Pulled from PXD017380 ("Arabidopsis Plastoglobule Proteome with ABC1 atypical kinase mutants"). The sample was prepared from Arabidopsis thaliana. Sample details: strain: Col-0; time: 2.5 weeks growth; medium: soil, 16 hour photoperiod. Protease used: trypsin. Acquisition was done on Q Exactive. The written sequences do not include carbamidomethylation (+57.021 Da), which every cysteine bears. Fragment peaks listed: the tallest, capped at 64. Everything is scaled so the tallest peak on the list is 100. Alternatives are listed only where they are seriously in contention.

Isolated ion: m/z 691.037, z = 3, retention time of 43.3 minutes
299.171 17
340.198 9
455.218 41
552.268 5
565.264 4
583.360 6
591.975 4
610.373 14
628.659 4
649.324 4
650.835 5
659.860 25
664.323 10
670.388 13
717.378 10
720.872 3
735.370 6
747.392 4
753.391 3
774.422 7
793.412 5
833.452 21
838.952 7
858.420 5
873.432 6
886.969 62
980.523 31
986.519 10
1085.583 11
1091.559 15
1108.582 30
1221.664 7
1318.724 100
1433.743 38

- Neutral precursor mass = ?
  Take the m/z, subtract 1.00728, multiply what remains by 3, and you get 2070.089 Da.

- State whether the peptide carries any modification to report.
  No.

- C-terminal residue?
  K, that is, lysine.

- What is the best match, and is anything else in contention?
  LGQPELDPIQFYSHLVSK
Certainty: secure, 99%

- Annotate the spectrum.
  y5 (583.360), y6 (670.388), y7 (833.452), y8 (980.523), y9 (1108.582), y10 (1221.664), y11 (1318.724), y11++ (659.860), y12 (1433.743), y12++ (717.378), y15++ (886.969), b3 (299.171), b7 (753.391), b10 (1091.559), b7-H2O (735.370), int(PELD) (455.218), int(PELDP) (552.268)

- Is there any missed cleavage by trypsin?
  No missed cleavages.

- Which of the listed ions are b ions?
  b3, b7 and b10.

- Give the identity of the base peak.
  The ion y11 gives the peak at m/z 1318.724; it corresponds to the last 11 residues (PIQFYSHLVSK), charge 1+.

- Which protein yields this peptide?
  ABC transporter I family member 6, chloroplastic (ABCI6, Q9CAF5), residues 202 to 219; it is shared, with other genes numbering 2.